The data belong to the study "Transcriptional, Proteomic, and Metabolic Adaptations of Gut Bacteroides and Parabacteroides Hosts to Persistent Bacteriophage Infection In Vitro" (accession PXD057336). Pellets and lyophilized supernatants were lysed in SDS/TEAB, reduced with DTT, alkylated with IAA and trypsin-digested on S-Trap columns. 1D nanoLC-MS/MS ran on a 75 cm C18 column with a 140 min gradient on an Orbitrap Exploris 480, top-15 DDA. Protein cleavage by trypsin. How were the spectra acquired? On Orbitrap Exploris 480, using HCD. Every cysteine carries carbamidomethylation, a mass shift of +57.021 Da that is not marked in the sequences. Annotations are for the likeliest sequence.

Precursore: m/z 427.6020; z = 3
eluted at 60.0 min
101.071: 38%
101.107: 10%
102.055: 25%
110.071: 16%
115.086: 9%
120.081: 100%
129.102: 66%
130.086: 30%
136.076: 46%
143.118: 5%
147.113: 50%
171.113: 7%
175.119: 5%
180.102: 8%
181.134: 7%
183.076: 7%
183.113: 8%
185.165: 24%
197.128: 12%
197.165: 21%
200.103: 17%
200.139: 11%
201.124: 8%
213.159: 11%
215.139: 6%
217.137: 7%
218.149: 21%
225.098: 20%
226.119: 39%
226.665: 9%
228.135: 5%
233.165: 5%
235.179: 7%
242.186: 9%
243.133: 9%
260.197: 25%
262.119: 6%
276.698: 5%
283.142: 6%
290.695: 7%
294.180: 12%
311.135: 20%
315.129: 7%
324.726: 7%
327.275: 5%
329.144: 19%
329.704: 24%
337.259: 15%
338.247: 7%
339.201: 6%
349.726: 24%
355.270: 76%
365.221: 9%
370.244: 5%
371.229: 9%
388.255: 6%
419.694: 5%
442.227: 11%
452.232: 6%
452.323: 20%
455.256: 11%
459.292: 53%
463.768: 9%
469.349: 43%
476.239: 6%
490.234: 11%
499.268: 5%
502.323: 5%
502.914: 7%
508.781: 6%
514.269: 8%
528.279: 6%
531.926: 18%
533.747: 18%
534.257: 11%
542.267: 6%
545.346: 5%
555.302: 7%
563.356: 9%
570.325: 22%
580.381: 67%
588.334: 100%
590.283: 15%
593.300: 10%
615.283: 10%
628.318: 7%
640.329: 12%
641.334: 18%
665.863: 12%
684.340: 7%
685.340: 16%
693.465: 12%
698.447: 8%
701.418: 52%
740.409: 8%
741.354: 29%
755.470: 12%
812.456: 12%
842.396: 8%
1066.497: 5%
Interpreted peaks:
147.113 y1
260.197 y2
388.255 y3
459.292 y4
588.334 y5
701.418 y6
463.768 y8++
242.186 b2
355.270 b3
452.323 b4
226.665 b4++
580.381 b5
290.695 b5++
693.465 b6
129.102 y1-H2O
130.086 y1-NH3
370.244 y3-H2O
371.229 y3-NH3
570.325 y5-H2O
812.456 y7-NH3
455.256 y8-NH3++
337.259 b3-H2O
338.247 b3-NH3
218.149 b4-NH3++
563.356 b5-NH3
101.107 a1
327.275 a3
311.135 int. EAQ-H2O
329.144 int. EAQ
339.201 int. LPQ
442.227 int. QIEA
101.071 immonium Q
102.055 immonium E
Hits:
  KLLPQIEAQLK, 99%
PTMs: none
Precursor error: -1.7 ppm
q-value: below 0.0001